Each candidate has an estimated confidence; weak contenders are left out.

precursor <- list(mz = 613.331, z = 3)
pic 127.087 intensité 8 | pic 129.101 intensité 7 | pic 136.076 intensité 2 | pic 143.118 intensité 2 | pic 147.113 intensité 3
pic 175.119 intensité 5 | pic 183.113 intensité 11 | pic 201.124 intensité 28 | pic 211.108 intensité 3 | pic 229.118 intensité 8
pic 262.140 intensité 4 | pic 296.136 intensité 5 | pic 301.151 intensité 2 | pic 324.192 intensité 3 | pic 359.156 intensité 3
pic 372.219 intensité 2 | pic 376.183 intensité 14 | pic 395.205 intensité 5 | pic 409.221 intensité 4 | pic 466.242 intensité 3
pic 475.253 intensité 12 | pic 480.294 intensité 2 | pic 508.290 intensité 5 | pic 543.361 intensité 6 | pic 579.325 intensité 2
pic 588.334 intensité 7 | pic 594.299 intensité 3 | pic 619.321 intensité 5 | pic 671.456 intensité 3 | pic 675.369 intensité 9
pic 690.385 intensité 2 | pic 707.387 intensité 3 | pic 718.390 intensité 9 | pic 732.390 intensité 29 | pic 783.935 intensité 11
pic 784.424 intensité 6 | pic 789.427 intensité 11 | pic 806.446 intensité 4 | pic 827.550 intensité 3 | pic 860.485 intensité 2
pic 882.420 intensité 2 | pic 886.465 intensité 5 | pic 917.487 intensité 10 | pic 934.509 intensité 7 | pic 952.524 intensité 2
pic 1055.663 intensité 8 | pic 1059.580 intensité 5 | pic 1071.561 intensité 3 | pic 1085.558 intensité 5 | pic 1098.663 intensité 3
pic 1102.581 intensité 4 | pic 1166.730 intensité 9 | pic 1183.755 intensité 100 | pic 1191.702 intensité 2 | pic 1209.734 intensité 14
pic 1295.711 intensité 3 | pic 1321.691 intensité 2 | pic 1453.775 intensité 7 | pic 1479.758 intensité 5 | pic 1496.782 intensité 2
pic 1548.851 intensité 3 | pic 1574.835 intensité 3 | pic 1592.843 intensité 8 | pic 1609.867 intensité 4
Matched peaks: none
Rank 1: unknown
Precursor neutral mass: 1836.971 Da

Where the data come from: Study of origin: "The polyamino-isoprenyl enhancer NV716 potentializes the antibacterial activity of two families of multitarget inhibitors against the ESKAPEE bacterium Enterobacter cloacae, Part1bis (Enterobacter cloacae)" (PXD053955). The material is from Enterobacter cloacae. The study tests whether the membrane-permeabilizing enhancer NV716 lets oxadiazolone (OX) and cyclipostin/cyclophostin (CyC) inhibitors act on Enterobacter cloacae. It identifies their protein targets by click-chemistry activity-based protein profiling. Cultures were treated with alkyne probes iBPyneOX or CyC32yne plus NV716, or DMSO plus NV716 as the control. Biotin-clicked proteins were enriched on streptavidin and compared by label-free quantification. Conditions of this sample: strain: ATCC 23355; material: cell lysate; extract: streptavidin enrichment of click-labelled proteins. The proteins underwent trypsin digestion. The spectra were recorded on Q Exactive Plus. Peaks come from MaxQuant's processed lists, in which most multiply charged fragments are given as 1+.